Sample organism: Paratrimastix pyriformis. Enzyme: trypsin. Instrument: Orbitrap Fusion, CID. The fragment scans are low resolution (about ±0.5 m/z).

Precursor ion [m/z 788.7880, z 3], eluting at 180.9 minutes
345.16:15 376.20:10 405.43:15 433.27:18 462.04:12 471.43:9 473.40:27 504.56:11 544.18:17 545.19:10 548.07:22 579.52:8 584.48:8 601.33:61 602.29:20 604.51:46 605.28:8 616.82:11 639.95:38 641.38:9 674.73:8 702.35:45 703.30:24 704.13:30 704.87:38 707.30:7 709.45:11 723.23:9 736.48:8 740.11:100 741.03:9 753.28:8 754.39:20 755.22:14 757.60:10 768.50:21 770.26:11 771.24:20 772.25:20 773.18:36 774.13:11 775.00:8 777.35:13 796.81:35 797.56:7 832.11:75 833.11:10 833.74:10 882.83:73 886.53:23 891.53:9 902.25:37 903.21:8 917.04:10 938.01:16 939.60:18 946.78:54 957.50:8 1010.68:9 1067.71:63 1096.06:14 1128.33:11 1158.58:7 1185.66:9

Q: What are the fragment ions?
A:
  345.16 y3
  473.40 y4
  601.33 y6
  702.35 y7
  886.53 y9
  957.50 y10
  579.52 y12++
  471.43 b3
  584.48 b4
  641.38 b5
  604.51 b11++
  639.95 b12++
  704.87 b13++
  740.11 b14++
  796.81 b15++
  832.11 b16++
  882.83 b17++
  946.78 b19++
  1010.68 b20++
  902.25 b18-H2O++
  544.18 y5 or y11++
  602.29 y6 iso1
  703.30 y7 iso1

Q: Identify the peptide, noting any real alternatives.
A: (tmt)-VAALGPALDGLAEALATGAQLGR (0.99)

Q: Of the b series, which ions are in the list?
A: b3, b4, b5, b11, b12, b13, b14, b15, b16, b17, b19 and b20.

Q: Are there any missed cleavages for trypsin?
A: Zero.